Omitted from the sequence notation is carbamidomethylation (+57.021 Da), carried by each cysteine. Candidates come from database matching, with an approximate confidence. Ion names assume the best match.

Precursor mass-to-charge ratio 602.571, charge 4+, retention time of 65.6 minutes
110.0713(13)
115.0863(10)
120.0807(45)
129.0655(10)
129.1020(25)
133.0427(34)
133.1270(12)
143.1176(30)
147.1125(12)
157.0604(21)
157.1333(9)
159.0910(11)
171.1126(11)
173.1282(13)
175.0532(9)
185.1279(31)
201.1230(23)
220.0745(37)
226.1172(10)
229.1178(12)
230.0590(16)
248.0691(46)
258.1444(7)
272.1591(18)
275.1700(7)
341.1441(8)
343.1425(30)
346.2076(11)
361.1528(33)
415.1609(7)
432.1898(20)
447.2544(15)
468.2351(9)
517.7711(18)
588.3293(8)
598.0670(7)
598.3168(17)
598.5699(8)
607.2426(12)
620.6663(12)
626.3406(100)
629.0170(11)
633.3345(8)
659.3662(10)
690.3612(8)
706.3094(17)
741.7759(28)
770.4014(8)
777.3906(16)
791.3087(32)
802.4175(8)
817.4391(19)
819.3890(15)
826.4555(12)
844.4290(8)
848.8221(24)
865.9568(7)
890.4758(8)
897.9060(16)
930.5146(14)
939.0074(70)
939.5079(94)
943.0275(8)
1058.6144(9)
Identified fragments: 147.11 = y1 +K, 275.17 = y2 +Q, 346.21 = y3 +A, 588.33 = y5 +EL, 817.44 = y7 +TQ, 930.51 = y8 +L, 1058.61 = y9 +K, 826.46 = y14 2+, 890.48 = y15 2+ +Q, 939.01 = y16 2+ +P, 626.34 = y16 3+, 659.37 = y17 3+ +V, 248.07 = b2 +CS, 361.15 = b3 +L, 432.19 = b4 +A, 129.10 = y1-H2O, 258.14 = y2-NH3, 230.06 = b2-H2O, 343.14 = b3-H2O, 133.04 = a1, 220.07 = a2, 598.07 = precursor-H2O 4+, 598.32 = precursor-NH3 4+, 143.12 = int AV-CO, 157.13 = int LA-CO, 171.11 = int AV, 173.13 = int SL-CO, 185.13 = int LA, 201.12 = int SL, 226.12 = int PQ, 272.16 = int SLA, 341.14 = int PQD, 607.24 = int PQDEH, 706.31 = int PQDEHV, 110.07 = imm. H, 598.57 = precursor-NH3 4+ iso1, 939.51 = y16 2+ iso1
Sequence: CSLAVPQDEHVIKLTQELAQK (secure)
Modifications: only the fixed ones | Chemical formula: C104H175N29O34S | Share of listed intensity explained: 69% | Cleavages seen: 13 of 20 | Measured neutral mass: 2406.255 Da | Stretches of unproven order: C1-S2, D8-I12, T15-Q16, E17-L18

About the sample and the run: The material is from Homo sapiens. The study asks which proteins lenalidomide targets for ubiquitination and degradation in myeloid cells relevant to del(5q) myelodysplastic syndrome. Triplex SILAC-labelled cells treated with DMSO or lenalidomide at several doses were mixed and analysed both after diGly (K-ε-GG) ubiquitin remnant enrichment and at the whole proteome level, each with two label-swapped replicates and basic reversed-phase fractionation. Experimental condition: extract: whole proteome; method: triplex SILAC (light/medium/heavy), basic reversed-phase fractionation, Q Exactive; silac mix: light lenalidomide 1 uM, medium lenalidomide 10 uM, heavy DMSO; fraction: 11. Proteolytic enzyme: trypsin. MS2 fragmentation method: HCD.